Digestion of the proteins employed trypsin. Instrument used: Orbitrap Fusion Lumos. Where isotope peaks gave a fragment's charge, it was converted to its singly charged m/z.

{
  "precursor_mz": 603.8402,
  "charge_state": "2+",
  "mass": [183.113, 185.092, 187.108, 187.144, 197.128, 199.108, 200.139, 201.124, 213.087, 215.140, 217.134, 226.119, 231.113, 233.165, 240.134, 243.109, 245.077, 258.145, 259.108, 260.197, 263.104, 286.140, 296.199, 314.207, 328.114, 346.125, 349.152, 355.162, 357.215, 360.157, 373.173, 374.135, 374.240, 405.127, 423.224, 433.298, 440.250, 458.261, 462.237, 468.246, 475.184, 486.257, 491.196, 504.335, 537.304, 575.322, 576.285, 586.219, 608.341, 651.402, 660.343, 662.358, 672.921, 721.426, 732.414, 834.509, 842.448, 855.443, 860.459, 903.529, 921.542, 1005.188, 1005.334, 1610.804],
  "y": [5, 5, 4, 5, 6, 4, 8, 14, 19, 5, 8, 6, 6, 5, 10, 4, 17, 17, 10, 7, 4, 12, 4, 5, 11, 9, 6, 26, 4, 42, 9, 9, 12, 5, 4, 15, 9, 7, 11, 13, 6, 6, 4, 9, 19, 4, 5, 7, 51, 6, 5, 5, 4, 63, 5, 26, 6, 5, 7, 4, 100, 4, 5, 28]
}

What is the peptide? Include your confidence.
N(+0.98)GISLIAYNIK
Estimated probability: 0.98

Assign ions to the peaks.
921.542,y8
721.426,y6
608.341,y5
834.509,y7
355.162,b4-H2O
537.304,y4
258.145,a3
201.124,internal IS
468.246,b5-H2O
286.140,b3
374.240,y3
462.237,internal IAYN
373.173,b4
260.197,y2
458.261,a5
486.257,b5
349.152,internal AYN
183.113,internal IS-H2O
314.207,internal ISL
903.529,y8-H2O
357.215,y3-NH3
296.199,internal ISL-H2O

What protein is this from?
Superkiller protein 3 (SKI3, P17883), residues 450 to 460.

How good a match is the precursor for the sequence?
Calculated m/z: 603.8401; error: +0.2 ppm.

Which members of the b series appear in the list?
b3, b4 and b5.